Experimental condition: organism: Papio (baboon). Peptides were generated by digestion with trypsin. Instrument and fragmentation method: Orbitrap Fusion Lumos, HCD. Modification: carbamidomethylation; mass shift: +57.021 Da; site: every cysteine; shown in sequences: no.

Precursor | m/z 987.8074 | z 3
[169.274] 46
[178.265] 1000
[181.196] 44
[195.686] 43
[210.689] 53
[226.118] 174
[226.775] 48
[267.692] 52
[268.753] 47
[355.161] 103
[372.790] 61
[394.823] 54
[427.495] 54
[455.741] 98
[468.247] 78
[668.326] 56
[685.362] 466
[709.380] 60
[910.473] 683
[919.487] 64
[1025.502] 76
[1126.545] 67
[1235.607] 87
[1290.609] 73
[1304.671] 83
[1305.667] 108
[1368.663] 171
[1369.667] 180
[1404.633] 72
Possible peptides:
1) AEPQELLQLDGYTVDYTDPQPGLEGGR - possible
What each peak is:
355.16 → int EPQ
455.74 → y9^2
468.25 → int PQEL
668.33 → b6
685.36 → y7
910.47 → y9
1025.50 → y10
1126.55 → y11
1404.63 → y13